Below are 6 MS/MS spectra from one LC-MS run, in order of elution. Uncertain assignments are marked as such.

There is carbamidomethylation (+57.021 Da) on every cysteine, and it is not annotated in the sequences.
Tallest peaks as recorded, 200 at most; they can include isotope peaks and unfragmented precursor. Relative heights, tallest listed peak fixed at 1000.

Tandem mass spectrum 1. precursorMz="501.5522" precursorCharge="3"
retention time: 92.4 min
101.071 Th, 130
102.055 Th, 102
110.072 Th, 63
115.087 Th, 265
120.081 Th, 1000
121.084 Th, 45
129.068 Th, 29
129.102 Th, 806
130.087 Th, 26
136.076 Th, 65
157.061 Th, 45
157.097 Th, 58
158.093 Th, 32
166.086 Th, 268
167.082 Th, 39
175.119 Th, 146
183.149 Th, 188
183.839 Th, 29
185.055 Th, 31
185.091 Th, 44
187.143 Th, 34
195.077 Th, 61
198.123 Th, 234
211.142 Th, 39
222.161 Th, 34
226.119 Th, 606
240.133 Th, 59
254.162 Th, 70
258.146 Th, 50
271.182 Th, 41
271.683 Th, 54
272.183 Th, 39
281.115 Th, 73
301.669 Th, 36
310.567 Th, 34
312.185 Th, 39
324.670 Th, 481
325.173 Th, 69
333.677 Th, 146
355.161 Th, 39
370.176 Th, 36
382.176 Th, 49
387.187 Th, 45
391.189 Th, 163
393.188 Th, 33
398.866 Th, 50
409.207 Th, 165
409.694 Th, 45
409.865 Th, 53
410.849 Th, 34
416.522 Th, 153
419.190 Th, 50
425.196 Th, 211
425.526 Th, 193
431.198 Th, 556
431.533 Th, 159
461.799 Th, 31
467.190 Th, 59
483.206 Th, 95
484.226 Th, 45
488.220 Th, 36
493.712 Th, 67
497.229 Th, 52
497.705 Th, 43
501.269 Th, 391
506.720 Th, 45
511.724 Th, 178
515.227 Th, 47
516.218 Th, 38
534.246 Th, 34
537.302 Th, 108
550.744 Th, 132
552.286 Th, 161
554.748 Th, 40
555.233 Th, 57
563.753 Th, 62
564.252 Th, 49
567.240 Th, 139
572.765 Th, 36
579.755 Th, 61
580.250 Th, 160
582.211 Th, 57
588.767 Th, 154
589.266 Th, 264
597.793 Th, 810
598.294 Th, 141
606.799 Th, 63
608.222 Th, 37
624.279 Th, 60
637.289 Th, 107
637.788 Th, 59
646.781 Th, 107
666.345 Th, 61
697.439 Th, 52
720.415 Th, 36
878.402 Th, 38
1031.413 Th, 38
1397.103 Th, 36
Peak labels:
166.086: y1
281.115: y2
409.207: y3
537.302: y4
666.345: y5
333.677: y5^2
391.189: y6^2
211.142: b2
324.670: y5-H2O^2
183.149: a2
501.269: internal DEKK
101.071: imm(Q)
102.055: imm(E)
120.081: imm(F)
121.084: imm(F)+i
325.173: y5-H2O^2+i
Rank 1: LPQTS(ph)DDEKKDF
Certainty: moderate, 80%
Close rivals: LPQT(ph)SDDEKKDF (very low, 20%)
From protein: SRA stem-loop-interacting RNA-binding protein, mitochondrial (SLIRP, Q9GZT3)

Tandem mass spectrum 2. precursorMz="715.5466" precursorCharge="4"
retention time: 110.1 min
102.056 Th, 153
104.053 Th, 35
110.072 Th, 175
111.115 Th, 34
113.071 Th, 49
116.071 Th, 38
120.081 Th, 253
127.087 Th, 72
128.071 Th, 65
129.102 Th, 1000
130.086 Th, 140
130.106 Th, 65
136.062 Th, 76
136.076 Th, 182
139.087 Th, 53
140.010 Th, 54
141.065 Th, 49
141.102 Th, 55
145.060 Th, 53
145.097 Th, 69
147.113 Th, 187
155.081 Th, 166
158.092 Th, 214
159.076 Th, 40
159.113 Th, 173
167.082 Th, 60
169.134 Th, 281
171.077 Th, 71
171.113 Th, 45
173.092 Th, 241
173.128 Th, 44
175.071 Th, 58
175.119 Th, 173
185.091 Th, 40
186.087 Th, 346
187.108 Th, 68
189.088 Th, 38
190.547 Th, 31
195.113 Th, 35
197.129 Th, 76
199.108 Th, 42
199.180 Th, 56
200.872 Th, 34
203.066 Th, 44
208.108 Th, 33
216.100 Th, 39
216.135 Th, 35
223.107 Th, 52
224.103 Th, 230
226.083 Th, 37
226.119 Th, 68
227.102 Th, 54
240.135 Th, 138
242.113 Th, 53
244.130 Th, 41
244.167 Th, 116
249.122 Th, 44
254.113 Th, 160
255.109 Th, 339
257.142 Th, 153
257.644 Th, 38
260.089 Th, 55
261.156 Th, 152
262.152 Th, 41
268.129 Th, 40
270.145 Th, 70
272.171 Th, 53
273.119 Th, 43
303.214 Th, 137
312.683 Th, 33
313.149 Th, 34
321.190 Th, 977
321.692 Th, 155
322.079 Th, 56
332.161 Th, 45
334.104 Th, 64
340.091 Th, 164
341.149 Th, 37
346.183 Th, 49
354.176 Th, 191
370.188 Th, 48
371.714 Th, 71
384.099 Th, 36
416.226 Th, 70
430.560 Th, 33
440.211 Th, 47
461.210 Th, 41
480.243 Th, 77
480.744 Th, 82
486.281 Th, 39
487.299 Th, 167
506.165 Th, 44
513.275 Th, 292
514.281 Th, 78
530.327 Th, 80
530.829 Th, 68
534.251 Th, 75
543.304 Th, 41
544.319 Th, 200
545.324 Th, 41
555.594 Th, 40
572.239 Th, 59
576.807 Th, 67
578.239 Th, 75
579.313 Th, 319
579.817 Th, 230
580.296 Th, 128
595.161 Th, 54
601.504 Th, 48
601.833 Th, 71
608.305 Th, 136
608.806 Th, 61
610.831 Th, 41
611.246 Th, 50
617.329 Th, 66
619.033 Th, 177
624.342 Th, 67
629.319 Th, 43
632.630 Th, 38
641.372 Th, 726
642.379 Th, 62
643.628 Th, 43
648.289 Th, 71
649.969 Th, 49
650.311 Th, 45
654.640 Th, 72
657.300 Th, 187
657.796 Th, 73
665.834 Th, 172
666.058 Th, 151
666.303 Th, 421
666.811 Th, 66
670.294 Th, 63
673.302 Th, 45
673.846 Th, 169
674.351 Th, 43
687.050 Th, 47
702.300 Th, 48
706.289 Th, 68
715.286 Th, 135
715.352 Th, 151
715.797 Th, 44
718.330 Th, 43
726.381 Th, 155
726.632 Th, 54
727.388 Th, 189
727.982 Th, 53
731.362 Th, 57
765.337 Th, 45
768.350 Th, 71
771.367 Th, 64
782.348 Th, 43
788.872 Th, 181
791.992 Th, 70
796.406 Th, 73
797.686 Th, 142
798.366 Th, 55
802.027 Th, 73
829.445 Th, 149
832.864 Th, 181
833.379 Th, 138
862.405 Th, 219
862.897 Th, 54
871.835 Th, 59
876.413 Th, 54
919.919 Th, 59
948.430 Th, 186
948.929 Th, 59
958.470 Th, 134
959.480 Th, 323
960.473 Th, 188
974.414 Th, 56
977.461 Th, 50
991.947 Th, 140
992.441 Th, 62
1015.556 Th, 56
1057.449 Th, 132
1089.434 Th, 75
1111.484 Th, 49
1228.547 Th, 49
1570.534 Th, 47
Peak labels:
147.113: y1
303.214: y2
487.299: y4
544.319: y5
641.372: y6
321.190: y6^2
371.714: y7^2
829.445: y8
1015.556: y10
576.807: y11^2
430.560: y12^3
673.846: y13^2
731.362: y14^2
788.872: y15^2
862.405: y16^2
919.919: y17^2
948.430: y18^2
632.630: y18^3
991.947: y19^2
173.092: b2
340.091: b3
129.102: y1-H2O
130.086: y1-NH3
624.342: y6-NH3
155.081: b2-H2O
242.113: b3-H3PO4
322.079: b3-H2O
506.165: b5-H2O
145.097: a2
226.119: internal VSG-H2O
244.130: internal VSG
260.089: internal SGD
110.072: imm(H)
120.081: imm(F)
130.106: y1-H2O+i
321.692: y6^2+i
545.324: y5+i
642.379: y6+i
674.351: y13^2+i
948.929: y18^2+i
992.441: y19^2+i
Rank 1: ATS(ph)PSS(ph)SVSGDFDDGHHSVSTPGPSRK
Certainty: very low, 30%
Close rivals: ATS(ph)PSSS(ph)VSGDFDDGHHSVSTPGPSRK (very low, 25%); ATS(ph)PS(ph)SSVSGDFDDGHHSVSTPGPSRK (very low, 20%); AT(ph)S(ph)PSSSVSGDFDDGHHSVSTPGPSRK (very low, 10%)
From protein: Protein polybromo-1 (PBRM1, Q86U86)

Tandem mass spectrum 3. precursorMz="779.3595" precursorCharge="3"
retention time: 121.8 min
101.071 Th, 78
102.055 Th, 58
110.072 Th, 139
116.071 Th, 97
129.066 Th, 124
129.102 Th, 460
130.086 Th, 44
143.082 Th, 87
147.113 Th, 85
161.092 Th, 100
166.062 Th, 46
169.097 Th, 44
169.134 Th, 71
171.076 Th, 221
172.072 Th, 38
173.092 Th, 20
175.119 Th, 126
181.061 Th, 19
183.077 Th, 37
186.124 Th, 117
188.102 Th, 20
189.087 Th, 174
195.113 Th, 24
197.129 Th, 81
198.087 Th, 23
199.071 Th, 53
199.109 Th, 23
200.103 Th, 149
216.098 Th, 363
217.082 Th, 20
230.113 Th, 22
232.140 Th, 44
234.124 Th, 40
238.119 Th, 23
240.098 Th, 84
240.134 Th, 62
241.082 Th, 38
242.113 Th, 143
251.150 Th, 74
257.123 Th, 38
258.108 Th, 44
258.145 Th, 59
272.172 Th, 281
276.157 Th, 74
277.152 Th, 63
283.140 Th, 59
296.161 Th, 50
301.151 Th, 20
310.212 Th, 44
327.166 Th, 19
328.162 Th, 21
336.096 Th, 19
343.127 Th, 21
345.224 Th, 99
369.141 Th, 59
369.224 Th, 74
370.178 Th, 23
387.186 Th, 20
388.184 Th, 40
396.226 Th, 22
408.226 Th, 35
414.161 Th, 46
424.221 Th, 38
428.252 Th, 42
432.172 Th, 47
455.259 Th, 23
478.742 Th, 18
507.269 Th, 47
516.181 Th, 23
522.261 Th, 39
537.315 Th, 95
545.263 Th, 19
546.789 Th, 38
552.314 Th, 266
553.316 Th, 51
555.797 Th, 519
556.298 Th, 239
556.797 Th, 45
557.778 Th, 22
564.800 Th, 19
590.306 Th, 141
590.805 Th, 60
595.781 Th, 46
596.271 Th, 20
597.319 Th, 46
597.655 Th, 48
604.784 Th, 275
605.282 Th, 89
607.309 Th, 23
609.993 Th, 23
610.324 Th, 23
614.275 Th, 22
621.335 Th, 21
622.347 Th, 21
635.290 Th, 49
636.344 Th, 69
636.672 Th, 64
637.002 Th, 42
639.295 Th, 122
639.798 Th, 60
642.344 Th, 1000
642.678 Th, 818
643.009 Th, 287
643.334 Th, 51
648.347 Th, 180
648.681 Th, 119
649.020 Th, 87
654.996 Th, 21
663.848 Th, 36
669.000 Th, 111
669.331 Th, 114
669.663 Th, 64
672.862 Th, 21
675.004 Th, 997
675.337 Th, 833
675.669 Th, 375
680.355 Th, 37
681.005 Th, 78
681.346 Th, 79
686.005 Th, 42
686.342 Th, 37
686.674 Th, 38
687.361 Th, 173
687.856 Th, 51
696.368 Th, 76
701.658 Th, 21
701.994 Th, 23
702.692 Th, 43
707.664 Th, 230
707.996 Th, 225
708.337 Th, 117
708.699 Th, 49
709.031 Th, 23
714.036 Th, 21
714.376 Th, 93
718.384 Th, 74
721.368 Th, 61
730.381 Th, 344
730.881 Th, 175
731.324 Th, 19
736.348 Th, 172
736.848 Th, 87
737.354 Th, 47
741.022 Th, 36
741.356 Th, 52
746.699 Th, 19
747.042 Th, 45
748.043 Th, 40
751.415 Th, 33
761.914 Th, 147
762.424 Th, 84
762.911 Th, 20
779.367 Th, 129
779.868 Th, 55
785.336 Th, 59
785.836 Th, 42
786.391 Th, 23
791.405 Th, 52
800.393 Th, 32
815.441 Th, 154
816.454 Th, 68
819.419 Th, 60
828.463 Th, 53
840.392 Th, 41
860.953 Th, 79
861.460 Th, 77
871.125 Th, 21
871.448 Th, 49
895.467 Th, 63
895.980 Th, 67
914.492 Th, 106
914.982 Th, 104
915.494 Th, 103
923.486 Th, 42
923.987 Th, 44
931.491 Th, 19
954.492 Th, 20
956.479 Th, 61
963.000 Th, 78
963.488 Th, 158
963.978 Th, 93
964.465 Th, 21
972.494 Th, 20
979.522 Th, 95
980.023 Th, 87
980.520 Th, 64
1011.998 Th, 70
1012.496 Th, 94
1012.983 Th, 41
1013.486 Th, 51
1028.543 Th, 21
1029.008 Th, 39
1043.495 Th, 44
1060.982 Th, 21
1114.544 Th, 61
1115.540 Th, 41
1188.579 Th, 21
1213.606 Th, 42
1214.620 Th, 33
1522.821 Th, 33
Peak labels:
175.119: y1
232.140: y2
345.224: y3
604.784: y11^2
785.336: y14^2
1060.982: y19^2
707.664: y19^3
216.098: b2
507.269: y10-H3PO4^2
555.797: y11-H3PO4^2
595.781: y11-H2O^2
596.271: y11-NH3^2
639.295: y12-H3PO4^2
736.348: y14-H3PO4^2
800.393: y15-H3PO4^2
1011.998: y19-H3PO4^2
198.087: b2-H2O
199.071: b2-NH3
424.221: b8-NH3^2
188.102: a2
746.699: p-H3PO4^3
101.071: imm(Q)
556.298: y11-H3PO4^2+i
556.797: y11-H3PO4^2+2i
605.282: y11^2+i
639.798: y12-H3PO4^2+i
707.996: y19^3+i
708.337: y19^3+2i
736.848: y14-H3PO4^2+i
737.354: y14-H3PO4^2+2i
785.836: y14^2+i
1012.496: y19-H3PO4^2+i
Rank 1: TNPPTQKPPS(ph)PPMS(ph)GRGTLGR
Certainty: low, 60%
Close rivals: TNPPTQKPPS(ph)PPMSGRGT(ph)LGR (very low, 25%)
From protein: Abl interactor 1 (ABI1, Q8IZP0)

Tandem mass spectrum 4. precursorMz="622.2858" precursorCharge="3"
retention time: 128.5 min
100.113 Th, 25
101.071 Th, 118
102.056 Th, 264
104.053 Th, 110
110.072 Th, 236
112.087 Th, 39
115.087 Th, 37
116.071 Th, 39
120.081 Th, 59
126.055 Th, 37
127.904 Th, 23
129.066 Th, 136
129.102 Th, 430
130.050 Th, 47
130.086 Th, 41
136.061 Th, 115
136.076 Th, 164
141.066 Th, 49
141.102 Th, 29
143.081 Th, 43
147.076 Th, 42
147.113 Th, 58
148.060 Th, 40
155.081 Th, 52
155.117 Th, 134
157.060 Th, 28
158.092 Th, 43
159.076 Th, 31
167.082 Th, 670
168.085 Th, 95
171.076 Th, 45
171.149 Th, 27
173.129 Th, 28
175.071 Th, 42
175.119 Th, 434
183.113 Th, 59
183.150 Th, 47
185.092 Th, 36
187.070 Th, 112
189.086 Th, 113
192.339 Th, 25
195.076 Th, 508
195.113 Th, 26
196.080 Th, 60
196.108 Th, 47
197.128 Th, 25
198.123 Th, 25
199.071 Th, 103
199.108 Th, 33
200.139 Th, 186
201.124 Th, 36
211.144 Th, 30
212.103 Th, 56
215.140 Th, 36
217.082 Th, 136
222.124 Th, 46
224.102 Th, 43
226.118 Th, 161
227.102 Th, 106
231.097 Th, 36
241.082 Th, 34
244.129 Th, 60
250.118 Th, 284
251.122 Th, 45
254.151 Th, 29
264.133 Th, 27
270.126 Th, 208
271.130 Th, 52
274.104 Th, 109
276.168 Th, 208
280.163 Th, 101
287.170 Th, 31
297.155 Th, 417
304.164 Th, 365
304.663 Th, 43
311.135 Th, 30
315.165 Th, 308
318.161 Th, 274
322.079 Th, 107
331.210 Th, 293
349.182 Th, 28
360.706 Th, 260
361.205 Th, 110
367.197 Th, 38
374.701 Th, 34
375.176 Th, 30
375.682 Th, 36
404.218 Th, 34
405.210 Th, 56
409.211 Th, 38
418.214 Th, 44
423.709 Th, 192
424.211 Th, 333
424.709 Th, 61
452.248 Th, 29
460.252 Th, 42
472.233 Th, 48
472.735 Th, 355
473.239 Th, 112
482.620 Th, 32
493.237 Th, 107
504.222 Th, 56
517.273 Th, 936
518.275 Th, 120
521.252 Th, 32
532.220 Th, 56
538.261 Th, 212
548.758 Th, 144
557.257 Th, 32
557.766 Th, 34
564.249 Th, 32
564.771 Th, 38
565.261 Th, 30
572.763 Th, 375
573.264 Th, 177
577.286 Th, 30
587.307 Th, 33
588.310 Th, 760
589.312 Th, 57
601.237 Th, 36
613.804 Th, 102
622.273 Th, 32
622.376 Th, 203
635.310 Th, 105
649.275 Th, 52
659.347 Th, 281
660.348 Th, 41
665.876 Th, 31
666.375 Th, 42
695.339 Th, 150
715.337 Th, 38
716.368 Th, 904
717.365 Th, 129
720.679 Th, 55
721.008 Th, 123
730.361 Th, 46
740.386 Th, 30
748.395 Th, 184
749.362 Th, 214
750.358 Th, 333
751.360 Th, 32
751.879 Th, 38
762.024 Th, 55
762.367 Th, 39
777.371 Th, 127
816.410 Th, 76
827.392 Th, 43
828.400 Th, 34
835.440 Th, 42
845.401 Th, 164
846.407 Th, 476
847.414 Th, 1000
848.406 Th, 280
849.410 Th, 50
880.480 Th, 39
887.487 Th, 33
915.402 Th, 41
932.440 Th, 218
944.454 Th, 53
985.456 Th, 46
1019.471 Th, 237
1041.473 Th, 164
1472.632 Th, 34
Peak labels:
175.119: y1
276.168: y2
845.401: y6
932.440: y7
1019.471: y8
730.361: y12^2
846.407: b7
158.092: y1-NH3
601.237: y4-NH3
827.392: y6-H2O
241.082: b2-H2O
915.402: b8-H2O
102.056: a1
231.097: a2
104.053: imm(M)
112.087: imm(R-NH3)
136.076: imm(Y)
828.400: y6-H2O+i
Rank 1: EEM(ox)EVLVSSINVY(ph)TR
Certainty: high, 90%
Chemical formula: C76H126N19O31PS | Theoretical neutral mass: 1863.8325 Da | From protein: Isoform EP3E of Prostaglandin E2 receptor EP3 subtype (PTGER3, P43115-5) | Order not fixed by the main ion series: E1-M3, E4-V7, I10-Y13

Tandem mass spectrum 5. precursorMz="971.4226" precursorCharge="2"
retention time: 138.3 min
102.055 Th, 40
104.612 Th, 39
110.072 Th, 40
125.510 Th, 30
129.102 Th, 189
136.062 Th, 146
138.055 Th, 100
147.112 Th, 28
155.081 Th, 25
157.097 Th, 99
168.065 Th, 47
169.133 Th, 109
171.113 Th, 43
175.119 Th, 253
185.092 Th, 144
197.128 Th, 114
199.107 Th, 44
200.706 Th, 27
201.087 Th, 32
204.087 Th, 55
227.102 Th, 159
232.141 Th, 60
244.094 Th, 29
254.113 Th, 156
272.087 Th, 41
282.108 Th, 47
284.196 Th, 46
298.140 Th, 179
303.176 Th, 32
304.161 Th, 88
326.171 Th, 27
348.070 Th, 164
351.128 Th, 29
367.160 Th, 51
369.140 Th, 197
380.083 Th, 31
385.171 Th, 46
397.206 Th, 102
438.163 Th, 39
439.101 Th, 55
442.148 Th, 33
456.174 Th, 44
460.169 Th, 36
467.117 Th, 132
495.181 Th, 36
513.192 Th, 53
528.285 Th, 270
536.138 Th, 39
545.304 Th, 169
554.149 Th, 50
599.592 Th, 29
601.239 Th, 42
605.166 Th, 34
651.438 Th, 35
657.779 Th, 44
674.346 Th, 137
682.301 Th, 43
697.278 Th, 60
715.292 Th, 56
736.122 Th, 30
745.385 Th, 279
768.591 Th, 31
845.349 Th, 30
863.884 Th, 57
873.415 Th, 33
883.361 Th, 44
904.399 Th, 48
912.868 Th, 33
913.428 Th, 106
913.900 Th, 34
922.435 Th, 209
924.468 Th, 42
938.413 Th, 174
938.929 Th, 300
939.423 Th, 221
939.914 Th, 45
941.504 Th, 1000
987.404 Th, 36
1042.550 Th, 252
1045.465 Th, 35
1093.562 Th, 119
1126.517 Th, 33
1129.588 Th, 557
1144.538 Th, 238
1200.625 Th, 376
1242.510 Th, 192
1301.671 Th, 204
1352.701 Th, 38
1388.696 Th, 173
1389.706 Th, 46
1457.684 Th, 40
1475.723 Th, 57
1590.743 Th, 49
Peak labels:
175.119: y1
304.161: y2
545.304: y4
674.346: y5
745.385: y6
941.504: y8
1042.550: y9
1129.588: y10
1200.625: y11
1301.671: y12
1388.696: y13
1475.723: y14
185.092: b2
467.117: b4
554.149: b5
254.113: b3-H3PO4
369.140: b4-H3PO4
456.174: b5-H3PO4
536.138: b5-H2O
715.292: b8-H3PO4
157.097: a2
922.435: p-H3PO4^2
169.133: internal PV-CO
171.113: internal VA
197.128: internal PV
199.107: internal TP
201.087: internal AE
380.083: internal PS(ph)D
397.206: internal PVAE
102.055: imm(E)
1389.706: y13+i
Rank 1: SPS(ph)DSSTASTPVAEQIER
Certainty: high, 90%
Close rivals: S(ph)PSDSSTASTPVAEQIER (very low, 5%)
Chemical formula: C75H125N22O36P | Theoretical neutral mass: 1940.8364 Da | From protein: Drebrin (DBN1, Q16643) | Order not fixed by the main ion series: S1-P2, S3-D4, P11-V12, Q15-I16

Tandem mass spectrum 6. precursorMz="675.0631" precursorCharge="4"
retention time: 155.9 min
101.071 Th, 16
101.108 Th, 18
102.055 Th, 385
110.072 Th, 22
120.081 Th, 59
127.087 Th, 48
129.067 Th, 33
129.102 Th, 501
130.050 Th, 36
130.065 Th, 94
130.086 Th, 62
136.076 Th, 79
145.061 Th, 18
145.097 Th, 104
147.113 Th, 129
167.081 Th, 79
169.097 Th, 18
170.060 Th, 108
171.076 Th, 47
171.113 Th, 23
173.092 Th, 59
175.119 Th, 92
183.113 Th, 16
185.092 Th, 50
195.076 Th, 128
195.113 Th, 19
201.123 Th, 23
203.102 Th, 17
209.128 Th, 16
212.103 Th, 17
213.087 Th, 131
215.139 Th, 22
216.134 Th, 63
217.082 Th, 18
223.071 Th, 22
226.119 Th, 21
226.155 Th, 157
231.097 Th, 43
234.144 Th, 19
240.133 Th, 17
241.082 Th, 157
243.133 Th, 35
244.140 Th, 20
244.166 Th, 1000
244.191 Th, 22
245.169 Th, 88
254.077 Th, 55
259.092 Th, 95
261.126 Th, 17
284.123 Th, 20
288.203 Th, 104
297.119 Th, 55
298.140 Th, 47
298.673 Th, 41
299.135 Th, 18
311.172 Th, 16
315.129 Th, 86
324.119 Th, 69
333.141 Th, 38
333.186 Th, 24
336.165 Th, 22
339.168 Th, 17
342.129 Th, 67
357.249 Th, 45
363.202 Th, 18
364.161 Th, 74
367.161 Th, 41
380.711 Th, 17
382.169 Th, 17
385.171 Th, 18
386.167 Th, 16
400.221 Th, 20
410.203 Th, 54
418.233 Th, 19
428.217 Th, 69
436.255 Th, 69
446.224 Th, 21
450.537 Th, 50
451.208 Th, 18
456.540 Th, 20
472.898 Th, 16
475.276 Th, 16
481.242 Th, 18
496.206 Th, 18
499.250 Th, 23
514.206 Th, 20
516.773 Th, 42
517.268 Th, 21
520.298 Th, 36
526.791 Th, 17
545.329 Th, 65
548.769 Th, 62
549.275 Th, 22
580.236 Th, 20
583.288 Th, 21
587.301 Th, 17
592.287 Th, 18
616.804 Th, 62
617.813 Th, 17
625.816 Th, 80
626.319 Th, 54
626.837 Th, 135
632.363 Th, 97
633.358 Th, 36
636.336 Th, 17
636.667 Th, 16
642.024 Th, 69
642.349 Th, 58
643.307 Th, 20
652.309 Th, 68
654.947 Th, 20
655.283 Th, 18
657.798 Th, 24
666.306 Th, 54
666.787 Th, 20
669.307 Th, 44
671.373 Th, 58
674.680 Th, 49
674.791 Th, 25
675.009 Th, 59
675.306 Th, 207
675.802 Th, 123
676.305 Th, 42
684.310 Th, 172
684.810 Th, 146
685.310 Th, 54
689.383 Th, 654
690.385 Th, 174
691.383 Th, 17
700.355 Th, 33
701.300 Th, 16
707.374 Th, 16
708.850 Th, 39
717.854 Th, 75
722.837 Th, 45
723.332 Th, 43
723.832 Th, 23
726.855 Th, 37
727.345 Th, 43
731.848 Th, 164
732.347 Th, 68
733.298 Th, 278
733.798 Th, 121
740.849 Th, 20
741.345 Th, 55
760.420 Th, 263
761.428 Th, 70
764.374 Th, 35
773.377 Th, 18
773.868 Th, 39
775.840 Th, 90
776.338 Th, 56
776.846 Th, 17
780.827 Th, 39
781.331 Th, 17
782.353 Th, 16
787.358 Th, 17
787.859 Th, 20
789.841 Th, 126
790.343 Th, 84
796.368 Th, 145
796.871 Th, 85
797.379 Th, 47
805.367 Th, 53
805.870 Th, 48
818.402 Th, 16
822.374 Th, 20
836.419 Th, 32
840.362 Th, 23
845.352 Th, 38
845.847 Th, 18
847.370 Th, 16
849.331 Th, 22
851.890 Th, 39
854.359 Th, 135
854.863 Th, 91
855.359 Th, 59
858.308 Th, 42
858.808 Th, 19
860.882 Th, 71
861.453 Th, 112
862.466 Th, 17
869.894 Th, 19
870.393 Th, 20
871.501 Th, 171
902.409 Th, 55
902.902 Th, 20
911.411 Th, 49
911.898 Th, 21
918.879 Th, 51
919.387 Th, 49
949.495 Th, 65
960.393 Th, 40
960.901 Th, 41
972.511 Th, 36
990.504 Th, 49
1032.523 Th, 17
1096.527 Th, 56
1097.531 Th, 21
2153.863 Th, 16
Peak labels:
147.113: y1
244.166: y2
357.249: y3
545.329: y5
632.363: y6
689.383: y7
760.420: y8
380.711: y8^2
990.504: y10
717.854: y14^2
216.134: b2
363.202: b3
707.374: b6
836.419: b7
949.495: b8
1096.527: b9
548.769: b9^2
733.298: b12^2
789.841: b13^2
854.359: b14^2
918.879: b15^2
129.102: y1-H2O
130.086: y1-NH3
226.155: y2-H2O
671.373: y7-H2O
972.511: y10-H2O
708.850: y14-H2O^2
818.402: b7-H2O
410.203: b7-NH3^2
583.288: b10-H3PO4^2
666.787: b11-H2O^2
684.310: b12-H3PO4^2
740.849: b13-H3PO4^2
780.827: b13-H2O^2
805.367: b14-H3PO4^2
845.352: b14-H2O^2
869.894: b15-H3PO4^2
960.393: b16-H2O^2
101.108: a1
101.071: internal AG-CO
129.067: internal AG
145.061: internal GS
145.097: internal TA-CO
173.092: internal TA
183.113: internal SI-H2O
201.123: internal SI
203.102: internal ET-CO
213.087: internal ET-H2O
215.139: internal EL-CO
231.097: internal ET
241.082: internal EE-H2O
243.133: internal EL
259.092: internal EE
261.126: internal LM(ox)
333.141: internal GSTS
102.055: imm(E)
120.081: imm(F)
245.169: y2+i
549.275: b9^2+i
684.810: b12-H3PO4^2+i
685.310: b12-H3PO4^2+2i
690.385: y7+i
691.383: y7+2i
733.798: b12^2+i
761.428: y8+i
781.331: b13-H2O^2+i
790.343: b13^2+i
805.870: b14-H3PO4^2+i
845.847: b14-H2O^2+i
854.863: b14^2+i
855.359: b14^2+2i
870.393: b15-H3PO4^2+i
919.387: b15^2+i
960.901: b16-H2O^2+i
1097.531: b9+i
Rank 1: KSFSKEELM(ox)S(ph)SDLEETAGSTSIPK
Certainty: low, 55%
Close rivals: KSFSKEELM(ox)SS(ph)DLEETAGSTSIPK (low, 45%)
From protein: Nucleolar protein 56 (NOP56, O00567)

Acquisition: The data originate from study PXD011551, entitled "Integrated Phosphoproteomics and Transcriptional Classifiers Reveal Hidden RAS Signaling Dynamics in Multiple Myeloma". In terms of species, the sample is from Homo sapiens. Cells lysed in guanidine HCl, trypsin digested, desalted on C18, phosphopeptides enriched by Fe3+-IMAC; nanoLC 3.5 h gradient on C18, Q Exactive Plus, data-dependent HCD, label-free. Experimental condition: health: multiple myeloma; strain: AMO-1; extract: phosphopeptide enrichment (Fe3+-IMAC). The sample was digested using trypsin. MS/MS on Q Exactive Plus, fragmentation by HCD.